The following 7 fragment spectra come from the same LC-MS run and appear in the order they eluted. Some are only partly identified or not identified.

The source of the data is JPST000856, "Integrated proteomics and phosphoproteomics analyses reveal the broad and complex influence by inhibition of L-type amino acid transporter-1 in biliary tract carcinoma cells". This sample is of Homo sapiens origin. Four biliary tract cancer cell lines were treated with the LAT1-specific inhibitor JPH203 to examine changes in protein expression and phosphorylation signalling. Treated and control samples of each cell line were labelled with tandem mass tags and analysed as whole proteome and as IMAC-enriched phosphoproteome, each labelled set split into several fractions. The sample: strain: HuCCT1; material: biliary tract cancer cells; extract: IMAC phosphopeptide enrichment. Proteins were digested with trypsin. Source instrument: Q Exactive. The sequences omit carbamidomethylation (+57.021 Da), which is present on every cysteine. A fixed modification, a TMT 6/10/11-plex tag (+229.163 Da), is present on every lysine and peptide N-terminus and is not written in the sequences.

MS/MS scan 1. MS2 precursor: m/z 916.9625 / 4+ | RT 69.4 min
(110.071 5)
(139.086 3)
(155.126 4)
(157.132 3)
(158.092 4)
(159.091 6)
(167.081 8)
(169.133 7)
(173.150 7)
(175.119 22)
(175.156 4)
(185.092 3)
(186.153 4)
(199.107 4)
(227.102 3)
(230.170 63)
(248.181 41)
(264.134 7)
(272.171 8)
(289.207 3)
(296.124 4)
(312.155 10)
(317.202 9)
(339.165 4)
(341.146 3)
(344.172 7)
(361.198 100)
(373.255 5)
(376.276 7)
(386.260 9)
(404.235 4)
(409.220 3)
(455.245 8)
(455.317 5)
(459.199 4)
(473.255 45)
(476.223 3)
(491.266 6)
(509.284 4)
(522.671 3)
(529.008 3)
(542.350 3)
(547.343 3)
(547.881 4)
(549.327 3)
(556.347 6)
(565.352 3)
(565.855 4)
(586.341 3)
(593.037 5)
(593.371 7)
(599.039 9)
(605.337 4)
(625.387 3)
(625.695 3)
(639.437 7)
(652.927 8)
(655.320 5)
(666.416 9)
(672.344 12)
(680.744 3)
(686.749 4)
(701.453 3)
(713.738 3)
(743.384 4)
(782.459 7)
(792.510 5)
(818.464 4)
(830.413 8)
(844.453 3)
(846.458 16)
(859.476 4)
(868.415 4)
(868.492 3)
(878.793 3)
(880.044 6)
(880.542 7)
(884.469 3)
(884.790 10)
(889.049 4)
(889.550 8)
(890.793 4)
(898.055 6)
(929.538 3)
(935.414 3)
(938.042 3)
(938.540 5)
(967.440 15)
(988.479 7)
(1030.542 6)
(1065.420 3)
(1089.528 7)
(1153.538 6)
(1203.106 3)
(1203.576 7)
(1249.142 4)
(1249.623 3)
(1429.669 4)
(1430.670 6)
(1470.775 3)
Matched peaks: 158.092 = y1-NH3, 159.091 = imm. W, 175.119 = y1, 230.170 = whole tag, 289.207 = a1, 312.155 = int. PVD, 317.202 = b1, 341.146 = int. PEN, 344.172 = y2-NH3, 361.198 = y2, 404.235 = b2, 459.199 = y3-NH3, 473.255 = b3-H3PO4, 476.223 = y3, 556.347 = b7-H3PO4++, 605.337 = b7++, 625.695 = b11+++, 639.437 = int. PALK, 655.320 = y5-NH3, 666.416 = int. PKPN, 672.344 = y5, 743.384 = y6, 830.413 = y7, 889.049 = b11-H3PO4++, 889.550 = b11-H3PO4++ isotope, 938.042 = b11++, 938.540 = b11++ isotope, 988.479 = y9, 1089.528 = y10, 1203.576 = y11, 1429.669 = y13, 1430.670 = y13 isotope
Candidate: SSS[+79.9663]PALKPKPNPPS[+79.9663]PENTASSAPVDWR
Confidence: 98%
Could also be: none in contention
PTMs: phosphorylation on S3 and phosphorylation on S14
Theoretical neutral mass: 3663.8308 Da
Intensity explained: 51%
Bonds covered: 14 of 26
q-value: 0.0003
Organism: Homo sapiens
Neutral mass: 3663.821 Da

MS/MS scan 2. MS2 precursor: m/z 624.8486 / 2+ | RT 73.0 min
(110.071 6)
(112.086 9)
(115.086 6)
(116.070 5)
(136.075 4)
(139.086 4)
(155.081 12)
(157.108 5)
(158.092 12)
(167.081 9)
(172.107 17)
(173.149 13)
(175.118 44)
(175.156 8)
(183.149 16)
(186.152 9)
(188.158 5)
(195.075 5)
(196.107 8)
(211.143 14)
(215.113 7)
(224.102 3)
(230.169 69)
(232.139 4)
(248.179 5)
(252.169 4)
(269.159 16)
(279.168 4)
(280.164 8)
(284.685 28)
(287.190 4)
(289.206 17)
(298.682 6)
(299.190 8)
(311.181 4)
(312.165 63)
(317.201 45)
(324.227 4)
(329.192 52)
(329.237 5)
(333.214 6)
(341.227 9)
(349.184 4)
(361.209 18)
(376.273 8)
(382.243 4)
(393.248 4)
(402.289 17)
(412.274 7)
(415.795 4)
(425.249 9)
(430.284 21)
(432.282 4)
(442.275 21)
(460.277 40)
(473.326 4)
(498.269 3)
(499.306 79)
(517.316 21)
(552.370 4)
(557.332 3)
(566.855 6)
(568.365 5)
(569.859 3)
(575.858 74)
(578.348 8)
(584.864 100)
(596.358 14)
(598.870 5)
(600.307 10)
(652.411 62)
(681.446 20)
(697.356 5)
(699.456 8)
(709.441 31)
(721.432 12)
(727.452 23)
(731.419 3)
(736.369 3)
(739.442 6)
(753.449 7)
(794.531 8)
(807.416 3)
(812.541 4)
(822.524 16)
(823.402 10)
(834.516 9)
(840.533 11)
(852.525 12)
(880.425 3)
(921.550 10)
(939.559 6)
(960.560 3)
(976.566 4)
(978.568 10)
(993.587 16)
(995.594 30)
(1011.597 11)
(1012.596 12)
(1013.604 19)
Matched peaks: 112.086 = imm. R-NH3, 155.081 = int. PG, 157.108 = y1-H2O, 158.092 = y1-NH3, 175.118 = y1, 183.149 = int. PI-CO, 211.143 = int. PI, 215.113 = y2-NH3, 230.169 = whole tag, 232.139 = y2, 289.206 = a1, 311.181 = y3-H2O, 312.165 = y3-NH3, 317.201 = b1, 324.227 = int. PIL, 329.192 = y3, 402.289 = a2, 412.274 = b2-H2O, 425.249 = y4-NH3, 430.284 = b2, 442.275 = y4, 499.306 = b3-H3PO4, 575.858 = precursor-H3PO4++, 596.358 = b4-H3PO4, 652.411 = y6, 709.441 = b5-H3PO4, 721.432 = y7-H3PO4, 807.416 = b5, 822.524 = b6-H3PO4, 834.516 = y8-H3PO4
Candidate: SLS[+79.9663]PILPGR
Confidence: 98%
Could also be: none in contention
PTMs: phosphorylation on S3
Theoretical neutral mass: 1247.6842 Da
Intensity explained: 51%
Bonds covered: 7 of 8
Organism: Homo sapiens
Neutral mass: 1247.683 Da

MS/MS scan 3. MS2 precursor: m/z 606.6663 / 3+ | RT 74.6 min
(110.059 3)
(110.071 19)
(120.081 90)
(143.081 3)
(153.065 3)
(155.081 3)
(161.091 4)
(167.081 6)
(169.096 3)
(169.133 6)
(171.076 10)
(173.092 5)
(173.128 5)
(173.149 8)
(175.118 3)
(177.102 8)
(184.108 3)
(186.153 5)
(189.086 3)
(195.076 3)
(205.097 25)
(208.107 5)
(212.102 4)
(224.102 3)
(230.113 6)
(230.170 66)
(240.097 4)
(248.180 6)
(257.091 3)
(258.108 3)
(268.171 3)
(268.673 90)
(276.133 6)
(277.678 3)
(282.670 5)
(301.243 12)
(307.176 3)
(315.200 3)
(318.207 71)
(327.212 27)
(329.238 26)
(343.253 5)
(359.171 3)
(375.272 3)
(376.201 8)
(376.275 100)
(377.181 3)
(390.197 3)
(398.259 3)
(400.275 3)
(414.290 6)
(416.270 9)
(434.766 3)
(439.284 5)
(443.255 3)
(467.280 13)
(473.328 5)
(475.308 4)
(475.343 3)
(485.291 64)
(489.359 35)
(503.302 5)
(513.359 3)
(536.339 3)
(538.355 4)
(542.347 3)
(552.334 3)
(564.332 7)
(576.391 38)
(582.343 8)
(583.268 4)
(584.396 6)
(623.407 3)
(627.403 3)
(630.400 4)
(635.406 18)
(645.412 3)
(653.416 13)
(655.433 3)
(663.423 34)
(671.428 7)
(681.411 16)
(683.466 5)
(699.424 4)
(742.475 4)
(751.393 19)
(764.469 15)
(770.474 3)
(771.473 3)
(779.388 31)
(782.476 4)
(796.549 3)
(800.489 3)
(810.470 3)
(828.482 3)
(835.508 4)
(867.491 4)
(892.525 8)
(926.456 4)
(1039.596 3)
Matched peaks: 120.081 = imm. F, 155.081 = int. AT-H2O, 161.091 = int. TS-CO, 171.076 = int. TS-H2O, 173.092 = int. AT, 177.102 = int. FG-CO, 189.086 = int. TS, 205.097 = int. FG, 212.102 = int. GAT-H2O, 230.113 = int. GAT, 230.170 = whole tag, 276.133 = int. FGA, 301.243 = a1, 329.238 = b1, 376.275 = y1, 377.181 = int. FGAT, 398.259 = b2-H2O, 416.270 = b2, 485.291 = b3-H3PO4, 489.359 = y2, 576.391 = y3, 582.343 = b4-H3PO4, 583.268 = b3, 645.412 = y4-H2O, 663.423 = y4, 681.411 = b5-H3PO4, 751.393 = a5, 764.469 = y5, 779.388 = b5, 828.482 = b6-H3PO4, 835.508 = y6, 892.525 = y7, 926.456 = b6, 1039.596 = y8
Candidate: VSS[+79.9663]PVFGATSSIK
Confidence: 98%
Could also be: none in contention
PTMs: phosphorylation on S3
Theoretical neutral mass: 1816.9742 Da
Intensity explained: 58%
Bonds covered: 11 of 12
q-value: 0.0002
Organism: Homo sapiens
Neutral mass: 1816.977 Da

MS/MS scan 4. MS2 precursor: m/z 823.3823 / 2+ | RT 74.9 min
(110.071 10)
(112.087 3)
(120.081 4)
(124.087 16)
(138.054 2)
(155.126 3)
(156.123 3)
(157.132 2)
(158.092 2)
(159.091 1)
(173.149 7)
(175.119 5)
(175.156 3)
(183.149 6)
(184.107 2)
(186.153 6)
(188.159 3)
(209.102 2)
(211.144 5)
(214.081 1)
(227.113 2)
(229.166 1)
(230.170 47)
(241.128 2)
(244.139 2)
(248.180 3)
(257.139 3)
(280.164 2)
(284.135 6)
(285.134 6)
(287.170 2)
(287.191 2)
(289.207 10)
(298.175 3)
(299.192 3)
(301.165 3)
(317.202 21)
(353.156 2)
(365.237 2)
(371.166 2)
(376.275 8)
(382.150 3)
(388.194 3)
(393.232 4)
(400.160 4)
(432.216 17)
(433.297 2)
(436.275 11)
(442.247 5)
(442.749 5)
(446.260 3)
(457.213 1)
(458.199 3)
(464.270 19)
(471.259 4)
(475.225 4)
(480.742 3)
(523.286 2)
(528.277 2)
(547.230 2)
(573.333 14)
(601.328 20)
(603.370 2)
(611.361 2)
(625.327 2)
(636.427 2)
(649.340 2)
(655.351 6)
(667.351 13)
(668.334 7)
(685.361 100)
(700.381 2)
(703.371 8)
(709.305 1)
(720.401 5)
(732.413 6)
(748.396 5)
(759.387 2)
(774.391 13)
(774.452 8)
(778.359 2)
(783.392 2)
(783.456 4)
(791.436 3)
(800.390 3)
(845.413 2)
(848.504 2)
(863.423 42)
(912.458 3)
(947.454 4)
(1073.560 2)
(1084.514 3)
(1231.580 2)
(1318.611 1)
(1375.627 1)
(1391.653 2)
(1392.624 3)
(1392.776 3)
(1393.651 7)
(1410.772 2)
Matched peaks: 110.071 = imm. H, 112.087 = imm. R-NH3, 120.081 = imm. F, 158.092 = y1-NH3, 175.119 = y1, 183.149 = int. PL-CO, 211.144 = int. PL, 230.170 = whole tag, 244.139 = y2-H3PO4, 257.139 = int. FH-CO, 280.164 = int. PLS-H2O, 285.134 = int. FH, 289.207 = a1, 298.175 = int. PLS, 301.165 = y3-H3PO4, 317.202 = b1, 388.194 = y4-H3PO4, 400.160 = int. HFD, 436.275 = a2, 446.260 = b2-H2O, 464.270 = b2, 475.225 = y5-H3PO4, 480.742 = b6++, 528.277 = b7-H2O++, 547.230 = int. FHFD, 573.333 = a3, 601.328 = b3, 685.361 = y7-H3PO4, 720.401 = a4, 748.396 = b4, 774.391 = precursor-H3PO4++, 800.390 = y8-H3PO4, 845.413 = b5-H2O, 863.423 = b5, 947.454 = y9-H3PO4, 1073.560 = b7, 1084.514 = y10-H3PO4, 1231.580 = y11-H3PO4
Candidate: SFHFDPLSSGS[+79.9663]R
Confidence: 80%
Could also be: SFHFDPLSS[+79.9663]GSR 15%
Organism: Homo sapiens
Neutral mass: 1644.750 Da

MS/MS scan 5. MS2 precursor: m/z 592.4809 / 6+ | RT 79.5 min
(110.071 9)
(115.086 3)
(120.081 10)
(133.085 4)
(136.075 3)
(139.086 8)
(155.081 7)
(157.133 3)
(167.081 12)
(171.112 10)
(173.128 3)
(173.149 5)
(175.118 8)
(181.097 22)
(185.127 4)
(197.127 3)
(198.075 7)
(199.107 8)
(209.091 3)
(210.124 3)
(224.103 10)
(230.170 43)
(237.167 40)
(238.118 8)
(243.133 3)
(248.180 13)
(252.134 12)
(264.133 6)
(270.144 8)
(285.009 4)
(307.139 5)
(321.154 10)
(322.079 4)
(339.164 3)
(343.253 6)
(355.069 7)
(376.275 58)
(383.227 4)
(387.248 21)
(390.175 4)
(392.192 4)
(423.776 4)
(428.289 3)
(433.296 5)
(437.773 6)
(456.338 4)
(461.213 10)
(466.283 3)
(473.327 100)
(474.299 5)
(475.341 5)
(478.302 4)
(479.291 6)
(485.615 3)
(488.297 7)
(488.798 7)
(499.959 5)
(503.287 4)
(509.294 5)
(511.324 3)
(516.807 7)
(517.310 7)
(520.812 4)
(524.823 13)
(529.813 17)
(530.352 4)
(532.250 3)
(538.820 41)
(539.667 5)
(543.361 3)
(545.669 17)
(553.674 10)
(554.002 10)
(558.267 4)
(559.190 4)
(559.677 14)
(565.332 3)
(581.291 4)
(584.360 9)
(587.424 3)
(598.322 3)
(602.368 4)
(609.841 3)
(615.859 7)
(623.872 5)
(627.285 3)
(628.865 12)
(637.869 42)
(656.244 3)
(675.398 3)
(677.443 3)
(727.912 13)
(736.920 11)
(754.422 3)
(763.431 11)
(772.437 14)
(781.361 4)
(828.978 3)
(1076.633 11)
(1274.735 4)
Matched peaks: 155.081 = int. PG, 157.133 = int. AI-CO, 171.112 = int. TP-CO, 181.097 = int. TP-H2O, 185.127 = int. AI, 199.107 = int. TP, 230.170 = whole tag, 237.167 = y2++, 243.133 = int. LE, 252.134 = int. PPG, 270.144 = int. PTA, 322.079 = int. PGS[+79.9663], 339.164 = int. PPGS, 376.275 = y1, 383.227 = int. PTAI, 387.248 = b3++, 437.773 = b4++, 473.327 = y2, 479.291 = b5-H2O++, 488.297 = b5++, 488.798 = b5++ isotope, 529.813 = b6-H2O++, 538.820 = b6++, 581.291 = int. PPGSLE, 584.360 = y3-H2O, 587.424 = b1, 602.368 = y3, 628.865 = b8-H2O++, 637.869 = b8++, 727.912 = b10-H2O++, 736.920 = b10++, 763.431 = b11-H2O++, 772.437 = b11++, 828.978 = b12++, 1076.633 = b6, 1274.735 = b8
Candidate: KADTTTPTPTAILAPGS[+79.9663]PAS[+79.9663]PPGSLEPK
Confidence: 65%
Could also be: KADTTTPTPTAILAPGSPAS[+79.9663]PPGS[+79.9663]LEPK 15%; KADTTTPTPTAILAPGS[+79.9663]PASPPGS[+79.9663]LEPK 10%
Organism: Homo sapiens
Neutral mass: 3548.842 Da

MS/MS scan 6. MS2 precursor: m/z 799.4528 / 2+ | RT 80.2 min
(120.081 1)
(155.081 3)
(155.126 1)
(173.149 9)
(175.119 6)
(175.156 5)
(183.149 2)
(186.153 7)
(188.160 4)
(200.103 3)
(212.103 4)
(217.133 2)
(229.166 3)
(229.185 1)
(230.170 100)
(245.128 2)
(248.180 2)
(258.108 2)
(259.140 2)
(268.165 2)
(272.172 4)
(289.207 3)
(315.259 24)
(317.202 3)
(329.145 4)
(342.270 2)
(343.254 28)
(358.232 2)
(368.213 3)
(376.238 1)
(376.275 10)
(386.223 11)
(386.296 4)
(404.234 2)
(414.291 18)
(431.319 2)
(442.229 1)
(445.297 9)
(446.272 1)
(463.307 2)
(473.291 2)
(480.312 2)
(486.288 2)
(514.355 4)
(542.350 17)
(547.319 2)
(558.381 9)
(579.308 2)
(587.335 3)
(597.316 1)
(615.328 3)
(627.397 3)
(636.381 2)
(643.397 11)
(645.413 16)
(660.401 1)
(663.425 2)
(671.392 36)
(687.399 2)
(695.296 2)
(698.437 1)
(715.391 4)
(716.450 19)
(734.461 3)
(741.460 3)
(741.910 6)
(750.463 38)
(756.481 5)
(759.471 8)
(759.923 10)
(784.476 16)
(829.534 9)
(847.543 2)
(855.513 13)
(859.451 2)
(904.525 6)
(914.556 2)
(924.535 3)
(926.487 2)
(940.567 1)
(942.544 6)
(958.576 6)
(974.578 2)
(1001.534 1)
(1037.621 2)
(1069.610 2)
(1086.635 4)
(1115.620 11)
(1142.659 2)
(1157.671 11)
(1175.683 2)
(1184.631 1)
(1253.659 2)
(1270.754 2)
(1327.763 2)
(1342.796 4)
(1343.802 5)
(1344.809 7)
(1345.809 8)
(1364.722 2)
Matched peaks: 200.103 = int. AQ, 230.170 = whole tag, 258.108 = int. QE, 315.259 = a1, 329.145 = int. AQE, 343.254 = b1, 376.275 = y1, 386.296 = a2, 414.291 = b2, 442.229 = int. AQEI, 445.297 = y2-H3PO4, 514.355 = a3, 542.350 = b3, 558.381 = y3-H3PO4, 643.397 = a4, 645.413 = y4-H3PO4, 671.392 = b4, 716.450 = y5-H3PO4, 750.463 = precursor-H3PO4++, 756.481 = a5, 784.476 = b5, 829.534 = y6-H3PO4, 855.513 = b6, 914.556 = a7, 924.535 = b7-H2O, 942.544 = b7, 958.576 = y7-H3PO4, 1037.621 = b8-H2O, 1086.635 = y8-H3PO4, 1157.671 = y9-H3PO4
Candidate: IAQEIASLS[+79.9663]K
Confidence: 90%
Could also be: IAQEIAS[+79.9663]LSK 5%
PTMs: phosphorylation on S9
Theoretical neutral mass: 1596.8894 Da
Intensity explained: 66%
Bonds covered: 8 of 9
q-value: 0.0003
Organism: Homo sapiens
Neutral mass: 1596.891 Da

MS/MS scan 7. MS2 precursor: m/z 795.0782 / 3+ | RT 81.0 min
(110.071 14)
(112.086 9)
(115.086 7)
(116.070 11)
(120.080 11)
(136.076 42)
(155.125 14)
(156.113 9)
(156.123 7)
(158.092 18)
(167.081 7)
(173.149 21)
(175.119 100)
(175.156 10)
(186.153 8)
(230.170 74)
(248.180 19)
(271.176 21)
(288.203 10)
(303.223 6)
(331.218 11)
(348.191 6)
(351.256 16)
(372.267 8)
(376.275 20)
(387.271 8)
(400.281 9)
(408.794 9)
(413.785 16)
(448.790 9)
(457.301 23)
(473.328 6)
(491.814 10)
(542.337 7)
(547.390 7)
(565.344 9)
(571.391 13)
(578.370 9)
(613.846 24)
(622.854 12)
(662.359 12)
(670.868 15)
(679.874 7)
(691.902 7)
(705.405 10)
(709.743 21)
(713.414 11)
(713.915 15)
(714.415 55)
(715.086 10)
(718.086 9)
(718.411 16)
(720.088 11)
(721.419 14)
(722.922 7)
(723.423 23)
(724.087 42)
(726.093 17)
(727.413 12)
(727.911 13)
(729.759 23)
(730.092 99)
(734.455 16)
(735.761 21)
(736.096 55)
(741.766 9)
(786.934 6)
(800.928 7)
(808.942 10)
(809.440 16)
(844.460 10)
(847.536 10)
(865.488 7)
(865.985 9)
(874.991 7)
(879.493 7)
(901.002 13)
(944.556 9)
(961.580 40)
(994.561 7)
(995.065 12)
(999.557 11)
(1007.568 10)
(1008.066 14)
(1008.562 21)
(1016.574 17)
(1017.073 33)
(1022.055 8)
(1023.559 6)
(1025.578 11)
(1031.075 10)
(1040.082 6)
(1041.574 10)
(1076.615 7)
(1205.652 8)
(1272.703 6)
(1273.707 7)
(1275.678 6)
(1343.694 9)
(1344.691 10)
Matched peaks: 112.086 = imm. R-NH3, 136.076 = imm. Y, 158.092 = y1-NH3, 175.119 = y1, 230.170 = whole tag, 271.176 = y2-NH3, 288.203 = y2, 348.191 = int. YLA, 372.267 = b2++, 387.271 = y3, 413.785 = b3-H3PO4++, 457.301 = b4-H3PO4++, 571.391 = y5, 734.455 = y6, 847.536 = y7, 944.556 = y8-NH3, 961.580 = y8, 1076.615 = y9, 1205.652 = y10
Candidate: KRT[+79.9663]SS[+79.9663]EDNLYLAVLR
Confidence: 80%
Could also be: KRTS[+79.9663]S[+79.9663]EDNLYLAVLR 15%
Organism: Homo sapiens
Neutral mass: 2382.213 Da